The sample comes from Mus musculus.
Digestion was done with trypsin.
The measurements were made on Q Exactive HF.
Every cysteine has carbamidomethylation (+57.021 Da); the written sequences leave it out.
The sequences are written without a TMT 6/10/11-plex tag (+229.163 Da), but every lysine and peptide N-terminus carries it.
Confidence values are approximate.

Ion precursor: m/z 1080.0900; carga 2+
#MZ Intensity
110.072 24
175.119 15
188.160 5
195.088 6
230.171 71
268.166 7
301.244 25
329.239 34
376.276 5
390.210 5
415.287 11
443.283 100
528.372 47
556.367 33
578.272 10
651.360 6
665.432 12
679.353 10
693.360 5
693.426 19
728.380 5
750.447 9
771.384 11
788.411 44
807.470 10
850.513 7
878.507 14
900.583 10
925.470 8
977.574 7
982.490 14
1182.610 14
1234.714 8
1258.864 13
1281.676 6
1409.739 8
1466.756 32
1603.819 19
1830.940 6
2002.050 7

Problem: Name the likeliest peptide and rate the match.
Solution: VNIHGGAVSLGHPIGMSGAR - very strong

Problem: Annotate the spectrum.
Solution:
175.119  y1
390.210  y4
578.272  y6
788.411  y8
925.470  y9
982.490  y10
1182.610  y12
1281.676  y13
1409.739  y15
1466.756  y16
1603.819  y17
1830.940  y19
329.239  b1
443.283  b2
556.367  b3
693.426  b4
750.447  b5
807.470  b6
878.507  b7
977.574  b8
1234.714  b11
771.384  y8-NH3
301.244  a1
415.287  a2
528.372  a3
665.432  a4
850.513  a7
195.088  int(HG)
268.166  int(PIG)
110.072  imm. H
230.171  intact tag

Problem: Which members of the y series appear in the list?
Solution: y1, y4, y6, y8, y9, y10, y12, y13, y15, y16, y17 and y19.

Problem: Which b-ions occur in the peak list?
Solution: b1, b2, b3, b4, b5, b6, b7, b8 and b11.